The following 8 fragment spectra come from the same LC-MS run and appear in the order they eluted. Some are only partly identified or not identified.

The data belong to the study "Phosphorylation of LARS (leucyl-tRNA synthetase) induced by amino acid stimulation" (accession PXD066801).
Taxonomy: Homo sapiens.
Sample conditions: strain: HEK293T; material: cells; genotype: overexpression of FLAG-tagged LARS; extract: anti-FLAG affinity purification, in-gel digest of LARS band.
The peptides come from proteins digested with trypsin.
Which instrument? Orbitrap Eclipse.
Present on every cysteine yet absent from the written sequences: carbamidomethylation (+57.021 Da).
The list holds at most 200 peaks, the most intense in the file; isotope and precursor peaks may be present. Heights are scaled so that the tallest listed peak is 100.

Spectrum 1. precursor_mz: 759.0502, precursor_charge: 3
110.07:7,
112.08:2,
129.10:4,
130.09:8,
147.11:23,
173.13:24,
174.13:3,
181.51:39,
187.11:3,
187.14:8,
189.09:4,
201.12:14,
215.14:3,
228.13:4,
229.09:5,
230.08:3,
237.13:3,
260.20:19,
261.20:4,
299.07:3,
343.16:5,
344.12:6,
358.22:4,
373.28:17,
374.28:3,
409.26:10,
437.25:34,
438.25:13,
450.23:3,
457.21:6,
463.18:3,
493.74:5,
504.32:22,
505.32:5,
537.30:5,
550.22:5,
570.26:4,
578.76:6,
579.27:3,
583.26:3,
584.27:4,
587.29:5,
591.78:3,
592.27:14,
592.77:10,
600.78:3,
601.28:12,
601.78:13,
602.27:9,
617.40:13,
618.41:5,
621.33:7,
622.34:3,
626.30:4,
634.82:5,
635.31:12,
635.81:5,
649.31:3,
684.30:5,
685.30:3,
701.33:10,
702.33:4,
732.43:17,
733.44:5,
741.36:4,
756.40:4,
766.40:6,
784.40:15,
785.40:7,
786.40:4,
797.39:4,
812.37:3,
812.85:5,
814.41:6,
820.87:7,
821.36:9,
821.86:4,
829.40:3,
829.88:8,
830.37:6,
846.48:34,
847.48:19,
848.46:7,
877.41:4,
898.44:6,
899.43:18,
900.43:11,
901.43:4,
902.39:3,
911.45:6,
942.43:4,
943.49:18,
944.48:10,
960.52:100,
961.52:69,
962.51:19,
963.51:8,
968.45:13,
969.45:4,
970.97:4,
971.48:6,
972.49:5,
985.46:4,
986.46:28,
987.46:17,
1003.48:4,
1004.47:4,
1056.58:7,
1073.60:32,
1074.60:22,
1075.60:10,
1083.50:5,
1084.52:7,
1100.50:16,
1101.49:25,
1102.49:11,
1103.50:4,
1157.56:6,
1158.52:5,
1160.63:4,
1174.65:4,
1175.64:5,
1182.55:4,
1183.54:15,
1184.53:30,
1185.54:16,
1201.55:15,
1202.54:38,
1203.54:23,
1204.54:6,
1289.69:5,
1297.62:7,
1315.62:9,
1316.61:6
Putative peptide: unknown
Precursor neutral mass: 2274.129 Da

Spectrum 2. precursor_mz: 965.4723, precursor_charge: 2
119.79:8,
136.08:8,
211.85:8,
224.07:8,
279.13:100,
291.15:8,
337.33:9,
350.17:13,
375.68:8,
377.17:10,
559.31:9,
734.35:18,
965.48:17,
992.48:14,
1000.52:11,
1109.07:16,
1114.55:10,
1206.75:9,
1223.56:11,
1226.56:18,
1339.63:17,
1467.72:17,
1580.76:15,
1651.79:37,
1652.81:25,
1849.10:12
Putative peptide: NLNPHSTM[Oxidation]DSILGALAPY
Certainty: 0.90
Calculated monoisotopic mass: 1928.9302 Da | Bonds covered: 5 of 17 | Species: Homo sapiens | Precursor neutral mass: 1928.930 Da | Cleavage: one end was not made by the enzyme | Residues whose order the peaks leave open: N1-I11, G13-A14, P17-Y18
Peaks accounted for: 136.08: imm Y, 279.13: y_2, 350.17: y_3, 734.35: b_14++, 1226.56: b_11, 1339.63: b_12, 1467.72: b_14, 1580.76: b_15, 1651.79: b_16

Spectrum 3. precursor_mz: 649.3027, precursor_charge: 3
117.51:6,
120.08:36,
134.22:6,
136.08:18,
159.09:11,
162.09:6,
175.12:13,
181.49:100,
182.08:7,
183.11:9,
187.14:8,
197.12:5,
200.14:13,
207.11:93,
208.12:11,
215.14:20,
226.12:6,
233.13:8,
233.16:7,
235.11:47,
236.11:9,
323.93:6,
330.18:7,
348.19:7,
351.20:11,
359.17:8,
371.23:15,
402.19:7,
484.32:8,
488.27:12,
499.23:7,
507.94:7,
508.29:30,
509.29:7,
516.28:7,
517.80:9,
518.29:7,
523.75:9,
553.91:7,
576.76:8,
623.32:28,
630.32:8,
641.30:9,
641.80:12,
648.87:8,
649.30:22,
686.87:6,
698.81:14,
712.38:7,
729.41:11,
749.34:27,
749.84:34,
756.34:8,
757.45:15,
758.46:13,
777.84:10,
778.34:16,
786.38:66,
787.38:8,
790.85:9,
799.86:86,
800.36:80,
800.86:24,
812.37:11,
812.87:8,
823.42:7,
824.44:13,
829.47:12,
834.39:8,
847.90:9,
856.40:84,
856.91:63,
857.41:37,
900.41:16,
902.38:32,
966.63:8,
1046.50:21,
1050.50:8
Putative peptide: SFITTDVNPYYDSFVR with a sodium ion in place of a proton (+21.982 Da) (unlocalised)
Certainty: 0.90
Species: Homo sapiens | Precursor neutral mass: 1944.886 Da
Peaks accounted for: 120.08: imm F, 136.08: imm Y, 175.12: y_1, 187.14: internal-IT-CO, 207.11: a_2, 208.12: a_2 isotope, 215.14: internal-IT, 235.11: b_2, 236.11: b_2 isotope, 330.18: b_3-H2O, 348.19: b_3, 508.29: y_4, 509.29: y_4 isotope, 523.75: y_8++, 623.32: y_5, 630.32: y_10++, 698.81: y_11++, 749.34: y_12++, 749.84: y_12++ isotope, 790.85: y_13-H2O++, 799.86: y_13++, 800.36: y_13++ isotope, 800.86: y_13++ 2nd isotope, 847.90: y_14-NH3++, 856.40: y_14++, 856.91: y_14++ isotope, 857.41: y_14++ 2nd isotope, 900.41: b_8, 1046.50: y_8

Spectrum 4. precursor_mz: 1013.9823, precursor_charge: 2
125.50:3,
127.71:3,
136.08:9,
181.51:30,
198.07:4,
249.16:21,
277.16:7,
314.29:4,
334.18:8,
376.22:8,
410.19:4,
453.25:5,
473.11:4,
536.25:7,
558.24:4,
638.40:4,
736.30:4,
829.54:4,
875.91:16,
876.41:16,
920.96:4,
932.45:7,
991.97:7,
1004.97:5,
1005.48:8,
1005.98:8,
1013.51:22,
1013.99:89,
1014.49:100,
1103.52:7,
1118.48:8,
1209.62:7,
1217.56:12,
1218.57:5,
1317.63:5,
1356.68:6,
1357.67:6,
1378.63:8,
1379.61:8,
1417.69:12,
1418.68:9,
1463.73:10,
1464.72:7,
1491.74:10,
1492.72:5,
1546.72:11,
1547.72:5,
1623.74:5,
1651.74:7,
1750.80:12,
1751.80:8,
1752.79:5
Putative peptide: YIGFETVNGDIFICTQK plus a sodium ion in place of a proton (+21.982 Da), site not determined
Certainty: 0.90
Species: Homo sapiens | Precursor neutral mass: 2025.950 Da
Peaks accounted for: 136.08: imm Y, 249.16: a_2, 277.16: b_2, 334.18: b_3, 376.22: y_3, 536.25: y_4, 875.91: y_15++, 876.41: y_15++ isotope, 932.45: y_16++, 1004.97: prec-H2O++, 1005.48: prec-NH3++, 1005.98: prec-NH3++ isotope, 1013.99: prec++, 1014.49: prec++ isotope, 1103.52: y_9, 1118.48: b_10, 1217.56: y_10, 1218.57: y_10 isotope, 1378.63: b_12, 1417.69: y_12, 1418.68: y_12 isotope, 1546.72: y_13, 1547.72: y_13 isotope, 1651.74: b_14, 1750.80: y_15, 1751.80: y_15 isotope, 1752.79: y_15 2nd isotope

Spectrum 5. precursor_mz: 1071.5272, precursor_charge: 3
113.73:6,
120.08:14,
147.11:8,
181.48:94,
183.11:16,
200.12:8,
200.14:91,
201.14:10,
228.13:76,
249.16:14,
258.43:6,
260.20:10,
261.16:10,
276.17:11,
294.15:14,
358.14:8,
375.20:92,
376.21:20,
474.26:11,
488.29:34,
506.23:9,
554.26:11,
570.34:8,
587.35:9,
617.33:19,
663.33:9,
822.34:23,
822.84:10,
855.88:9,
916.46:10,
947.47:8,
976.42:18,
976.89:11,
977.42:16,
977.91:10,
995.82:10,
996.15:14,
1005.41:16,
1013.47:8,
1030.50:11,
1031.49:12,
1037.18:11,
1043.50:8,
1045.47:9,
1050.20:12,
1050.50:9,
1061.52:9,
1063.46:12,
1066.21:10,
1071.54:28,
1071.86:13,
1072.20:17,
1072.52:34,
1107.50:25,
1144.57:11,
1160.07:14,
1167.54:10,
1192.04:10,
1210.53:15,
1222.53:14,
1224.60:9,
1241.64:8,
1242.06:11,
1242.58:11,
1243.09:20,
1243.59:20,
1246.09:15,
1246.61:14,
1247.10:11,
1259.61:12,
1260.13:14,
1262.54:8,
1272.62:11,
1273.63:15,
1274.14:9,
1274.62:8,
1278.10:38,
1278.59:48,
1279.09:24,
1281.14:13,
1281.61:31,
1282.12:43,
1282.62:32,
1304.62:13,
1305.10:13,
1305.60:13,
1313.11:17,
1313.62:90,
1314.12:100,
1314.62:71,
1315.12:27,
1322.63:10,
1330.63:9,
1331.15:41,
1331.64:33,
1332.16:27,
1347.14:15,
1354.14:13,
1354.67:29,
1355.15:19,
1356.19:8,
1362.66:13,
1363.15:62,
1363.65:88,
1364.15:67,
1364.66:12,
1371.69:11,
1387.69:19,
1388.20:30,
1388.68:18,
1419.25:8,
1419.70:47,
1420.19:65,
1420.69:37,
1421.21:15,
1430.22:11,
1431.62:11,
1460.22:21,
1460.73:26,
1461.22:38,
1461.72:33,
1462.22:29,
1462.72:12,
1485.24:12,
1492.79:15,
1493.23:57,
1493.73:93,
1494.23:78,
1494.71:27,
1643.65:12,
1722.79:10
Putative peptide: NIFLVAATLRPETMFGQTN[Deamidated]CWVRPDM[Oxidation]K
Certainty: 0.98
Calculated monoisotopic mass: 3211.5617 Da | Bonds covered: 13 of 26 | Species: Homo sapiens | Precursor neutral mass: 3211.560 Da | Residues whose order the peaks leave open: N1-I2, L9-T18, W21-R23, P24-D25
Peaks accounted for: 120.08: imm F, 147.11: y_1, 200.14: a_2, 201.14: a_2 isotope, 228.13: b_2, 261.16: internal-IF, 294.15: y_2, 375.20: b_3, 376.21: b_3 isotope, 488.29: b_4, 506.23: y_4, 554.26: y_8++, 570.34: b_5-NH3, 587.35: b_5, 947.47: y_7, 995.82: y_25+++, 996.15: y_25+++ isotope, 1050.20: prec-CH4SO+++, 1071.54: prec+++, 1071.86: prec+++ isotope, 1072.20: prec+++ 2nd isotope, 1107.50: y_8, 1192.04: y_19++, 1222.53: y_9, 1242.58: y_20++, 1243.09: y_20++ isotope, 1243.59: y_20++ 2nd isotope, 1246.09: y_21-CH4SO++, 1278.10: y_21++, 1278.59: y_21++ isotope, 1279.09: y_21++ 2nd isotope, 1281.61: y_22-CH4SO++, 1282.12: y_22-CH4SO++ isotope, 1282.62: y_22-CH4SO++ 2nd isotope, 1304.62: y_22-H2O++, 1305.10: y_22-NH3++, 1305.60: y_22-NH3++ isotope, 1313.62: y_22++, 1314.12: y_22++ isotope, 1314.62: y_22++ 2nd isotope, 1315.12: y_22++ 3rd isotope, 1331.15: y_23-CH4SO++, 1354.14: y_23-H2O++, 1363.15: y_23++, 1363.65: y_23++ isotope, 1364.15: y_23++ 2nd isotope, 1364.66: y_23++ 3rd isotope, 1387.69: y_24-CH4SO++, 1388.20: y_24-CH4SO++ isotope, 1419.70: y_24++, 1420.19: y_24++ isotope, 1420.69: y_24++ 2nd isotope, 1421.21: y_24++ 3rd isotope, 1460.22: b_25++, 1460.73: b_25++ isotope, 1461.22: y_25-CH4SO++, 1461.72: y_25-CH4SO++ isotope, 1462.22: y_25-CH4SO++ 2nd isotope, 1462.72: y_25-CH4SO++ 3rd isotope, 1493.23: y_25++, 1493.73: y_25++ isotope, 1494.23: y_25++ 2nd isotope

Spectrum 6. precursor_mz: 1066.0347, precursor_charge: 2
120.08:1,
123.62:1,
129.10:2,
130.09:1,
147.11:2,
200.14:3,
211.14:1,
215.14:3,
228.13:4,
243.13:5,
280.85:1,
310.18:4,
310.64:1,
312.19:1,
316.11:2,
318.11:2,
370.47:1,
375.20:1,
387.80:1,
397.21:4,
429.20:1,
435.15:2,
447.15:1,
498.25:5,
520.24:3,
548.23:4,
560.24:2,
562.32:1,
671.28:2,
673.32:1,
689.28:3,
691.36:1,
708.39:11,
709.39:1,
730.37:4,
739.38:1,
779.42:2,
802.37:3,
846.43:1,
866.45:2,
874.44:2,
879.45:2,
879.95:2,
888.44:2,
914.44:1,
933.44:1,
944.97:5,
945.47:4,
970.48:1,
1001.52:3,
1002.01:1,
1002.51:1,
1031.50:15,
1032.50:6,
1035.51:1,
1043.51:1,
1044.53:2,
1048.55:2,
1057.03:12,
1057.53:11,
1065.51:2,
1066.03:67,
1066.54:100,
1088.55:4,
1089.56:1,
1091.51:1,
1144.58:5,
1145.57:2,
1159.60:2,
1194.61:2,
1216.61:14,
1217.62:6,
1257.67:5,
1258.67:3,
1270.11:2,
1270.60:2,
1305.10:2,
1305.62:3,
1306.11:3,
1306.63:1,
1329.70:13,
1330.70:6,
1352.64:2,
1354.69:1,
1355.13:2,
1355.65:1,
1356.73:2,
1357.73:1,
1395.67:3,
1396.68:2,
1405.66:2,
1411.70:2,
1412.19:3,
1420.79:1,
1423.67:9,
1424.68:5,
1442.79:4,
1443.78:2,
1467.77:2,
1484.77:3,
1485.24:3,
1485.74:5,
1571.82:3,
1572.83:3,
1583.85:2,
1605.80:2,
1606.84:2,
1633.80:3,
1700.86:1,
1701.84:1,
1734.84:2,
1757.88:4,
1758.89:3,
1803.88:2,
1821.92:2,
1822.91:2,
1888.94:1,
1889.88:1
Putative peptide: unassigned
Precursor neutral mass: 2130.055 Da

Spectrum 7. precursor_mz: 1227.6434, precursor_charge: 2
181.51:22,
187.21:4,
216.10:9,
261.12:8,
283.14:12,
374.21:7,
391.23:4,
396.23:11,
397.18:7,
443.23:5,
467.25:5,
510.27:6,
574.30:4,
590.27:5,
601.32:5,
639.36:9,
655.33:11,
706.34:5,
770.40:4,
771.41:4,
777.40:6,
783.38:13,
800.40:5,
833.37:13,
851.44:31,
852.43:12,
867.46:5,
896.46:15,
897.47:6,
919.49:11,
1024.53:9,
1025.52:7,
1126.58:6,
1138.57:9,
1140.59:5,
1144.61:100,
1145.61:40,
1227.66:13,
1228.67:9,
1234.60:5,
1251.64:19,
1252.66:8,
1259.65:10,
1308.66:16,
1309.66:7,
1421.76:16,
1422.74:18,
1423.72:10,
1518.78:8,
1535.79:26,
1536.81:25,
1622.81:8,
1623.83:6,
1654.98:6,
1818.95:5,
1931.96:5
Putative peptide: FQEHLQLQNLGINPANIGFSTL
Certainty: 0.90
Calculated monoisotopic mass: 2453.2703 Da | Bonds covered: 10 of 21 | Species: Homo sapiens | Precursor neutral mass: 2453.272 Da | Cleavage: one end was not made by the enzyme | Residues whose order the peaks leave open: F1-L5, P14-G18, F19-L22
Peaks accounted for: 283.14: internal-NPA, 396.23: internal-INPA, 467.25: y_4, 655.33: b_5, 783.38: b_6, 896.46: b_7, 897.47: b_7 isotope, 919.49: y_9, 1024.53: b_8, 1138.57: b_9, 1234.60: b_10-NH3, 1251.64: b_10, 1308.66: b_11, 1309.66: b_11 isotope, 1421.76: b_12, 1518.78: b_13-NH3, 1535.79: b_13, 1536.81: b_13 isotope

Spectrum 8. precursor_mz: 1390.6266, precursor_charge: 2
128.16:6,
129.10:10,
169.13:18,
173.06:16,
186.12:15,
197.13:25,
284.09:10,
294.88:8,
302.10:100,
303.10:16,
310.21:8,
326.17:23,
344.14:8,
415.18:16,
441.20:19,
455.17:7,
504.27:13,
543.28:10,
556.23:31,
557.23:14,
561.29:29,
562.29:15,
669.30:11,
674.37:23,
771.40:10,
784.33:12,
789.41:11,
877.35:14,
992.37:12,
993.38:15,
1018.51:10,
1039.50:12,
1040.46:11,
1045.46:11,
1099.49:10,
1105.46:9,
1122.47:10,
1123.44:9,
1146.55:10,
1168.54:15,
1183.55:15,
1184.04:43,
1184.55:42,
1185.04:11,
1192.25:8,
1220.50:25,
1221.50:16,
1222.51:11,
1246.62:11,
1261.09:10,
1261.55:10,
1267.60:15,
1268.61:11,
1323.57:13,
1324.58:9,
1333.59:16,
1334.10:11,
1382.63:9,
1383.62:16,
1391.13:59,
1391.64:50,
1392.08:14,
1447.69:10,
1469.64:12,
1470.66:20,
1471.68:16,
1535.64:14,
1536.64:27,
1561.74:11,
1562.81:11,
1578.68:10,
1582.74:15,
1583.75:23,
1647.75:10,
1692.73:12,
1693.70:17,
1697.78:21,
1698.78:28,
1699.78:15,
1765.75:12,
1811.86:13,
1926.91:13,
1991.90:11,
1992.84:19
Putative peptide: DGELPVEDDIDLSDVELDDLGKDEL, carrying a sodium ion in place of a proton (+21.982 Da) at an undetermined site
Certainty: 0.90
Species: Homo sapiens | Precursor neutral mass: 2779.239 Da
Peaks accounted for: 173.06: b_2, 284.09: b_3-H2O, 302.10: b_3, 303.10: b_3 isotope, 310.21: internal-LPV, 415.18: b_4, 504.27: y_4, 543.28: y_5-H2O, 561.29: y_5, 562.29: y_5 isotope, 674.37: y_6, 771.40: y_7-H2O, 789.41: y_7, 877.35: b_8, 992.37: b_9, 993.38: b_9 isotope, 1105.46: b_10, 1146.55: y_10, 1183.55: y_21++, 1220.50: b_11, 1221.50: b_11 isotope, 1222.51: b_11 2nd isotope, 1333.59: b_12, 1447.69: y_13, 1535.64: b_14, 1991.90: b_18